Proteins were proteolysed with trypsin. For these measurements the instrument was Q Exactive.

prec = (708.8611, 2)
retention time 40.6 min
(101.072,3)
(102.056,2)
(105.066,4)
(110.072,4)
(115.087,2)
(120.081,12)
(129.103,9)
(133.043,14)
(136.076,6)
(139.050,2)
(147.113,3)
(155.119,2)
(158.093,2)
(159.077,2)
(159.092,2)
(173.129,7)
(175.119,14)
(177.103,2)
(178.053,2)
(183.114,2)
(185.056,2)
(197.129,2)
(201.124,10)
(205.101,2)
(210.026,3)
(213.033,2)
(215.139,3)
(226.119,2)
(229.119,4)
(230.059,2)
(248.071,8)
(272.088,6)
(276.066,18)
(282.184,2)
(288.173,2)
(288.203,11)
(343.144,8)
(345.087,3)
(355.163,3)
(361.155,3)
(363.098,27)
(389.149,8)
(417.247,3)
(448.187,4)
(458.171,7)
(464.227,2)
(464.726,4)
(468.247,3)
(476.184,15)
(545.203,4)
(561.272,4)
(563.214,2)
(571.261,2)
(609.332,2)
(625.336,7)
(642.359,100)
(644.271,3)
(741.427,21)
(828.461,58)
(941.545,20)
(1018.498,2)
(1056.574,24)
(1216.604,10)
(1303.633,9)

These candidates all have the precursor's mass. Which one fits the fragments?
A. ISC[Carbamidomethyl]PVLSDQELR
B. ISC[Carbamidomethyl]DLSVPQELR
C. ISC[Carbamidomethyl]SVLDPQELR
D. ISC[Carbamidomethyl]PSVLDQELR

Choose B, ISC[Carbamidomethyl]DLSVPQELR. How many b and y ions does each candidate match? 8 for A, 13 for B, 10 for C and 8 for D.

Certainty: 0.99
Matched peaks:
* 642.359 = y5
* 828.461 = y7
* 363.098 = int(SC[Carbamidomethyl]D)
* 1056.574 = y9
* 741.427 = y6
* 941.545 = y8
* 276.066 = int(C[Carbamidomethyl]D)
* 476.184 = b4
* 175.119 = y1
* 133.043 = imm C(cam)
* 288.203 = y2
* 201.124 = b2
* 1216.604 = y10
* 1303.633 = y11
* 343.144 = b3-18
* 389.149 = int(C[Carbamidomethyl]DL)
* 248.071 = int(SC[Carbamidomethyl])
* 458.171 = b4-18
* 173.129 = a2
* 625.336 = y5-17
* 448.187 = a4
* 229.119 = int(DL)
* 355.163 = int(PQE)
* 417.247 = y3
* 101.072 = imm Q
* 468.247 = int(PQEL)
* 361.155 = b3
* 345.087 = int(SC[Carbamidomethyl]D-18)
* 230.059 = int(SC[Carbamidomethyl]-18)
* 571.261 = b5-18
* 183.114 = b2-18
* 226.119 = int(PQ)
* 158.093 = y1-17
* 102.056 = imm E
* 197.129 = int(VP)